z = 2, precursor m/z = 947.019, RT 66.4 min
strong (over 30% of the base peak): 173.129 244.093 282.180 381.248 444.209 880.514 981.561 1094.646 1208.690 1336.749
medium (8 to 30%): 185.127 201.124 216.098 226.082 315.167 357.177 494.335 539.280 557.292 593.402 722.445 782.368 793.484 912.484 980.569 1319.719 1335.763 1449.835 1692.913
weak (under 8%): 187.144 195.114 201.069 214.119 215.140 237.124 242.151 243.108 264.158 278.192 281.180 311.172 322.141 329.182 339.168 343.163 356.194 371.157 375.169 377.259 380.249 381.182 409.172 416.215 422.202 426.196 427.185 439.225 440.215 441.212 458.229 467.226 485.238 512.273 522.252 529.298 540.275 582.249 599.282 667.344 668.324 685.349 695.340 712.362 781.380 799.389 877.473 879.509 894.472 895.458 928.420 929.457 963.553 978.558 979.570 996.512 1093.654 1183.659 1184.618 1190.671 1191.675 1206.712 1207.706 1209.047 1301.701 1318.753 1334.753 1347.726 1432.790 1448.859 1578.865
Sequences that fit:
1. TVNELQNLTSAEVIVPR[Label:13C(6)15N(4)], 99%
Formula: C75[13C]6H139N19[15N]4O28; Theoretical neutral mass: 1892.0243 Da; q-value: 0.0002; Organism: Homo sapiens; Measured neutral mass: 1892.023 Da; Residues the ladder does not order: T1-V2
Annotated peaks:
y1 185.127
y2 282.180
y3 381.248
y4 494.335
y5 593.402
y6 722.445
y7 793.484
y8 880.514
y9 981.561
y10 1094.646
y11 1208.690
y12 1336.749
y13 1449.835
y14 1578.865
y15 1692.913
b2 201.124
b3 315.167
b4 444.209
b5 557.292
b6 685.349
b7 799.389
b8 912.484
y9-H2O 963.553
y11-H2O 1190.671
y12-NH3 1319.719
b4-H2O 426.196
b4-NH3 427.185
b5-H2O 539.280
b6-H2O 667.344
b6-NH3 668.324
b7-H2O 781.380
b7-NH3 782.368
b8-H2O 894.472
b8-NH3 895.458
a2 173.129
a4 416.215
a5 529.298
internal-LT-CO 187.144
internal-VN 214.119
internal-LT 215.140
internal-NE-CO 216.098
internal-NE-H2O 226.082
internal-LQ 242.151
internal-QN 243.108
internal-NE 244.093
internal-NLT-H2O 311.172
internal-NLT 329.182
internal-NEL-H2O 339.168
internal-VNE 343.163
internal-LQN 356.194
internal-NEL 357.177
internal-NELQ 485.238

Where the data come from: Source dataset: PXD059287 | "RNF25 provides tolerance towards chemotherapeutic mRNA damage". Taxonomy: Homo sapiens. Recorded for this sample: strain: HAP1; material: cells; dose: 5 µM; time: 4 hours; extract: diGly (ubiquitin remnant) peptide enrichment. Peptides were produced with trypsin as the protease. Data were collected with HCD fragmentation on Q Exactive Plus.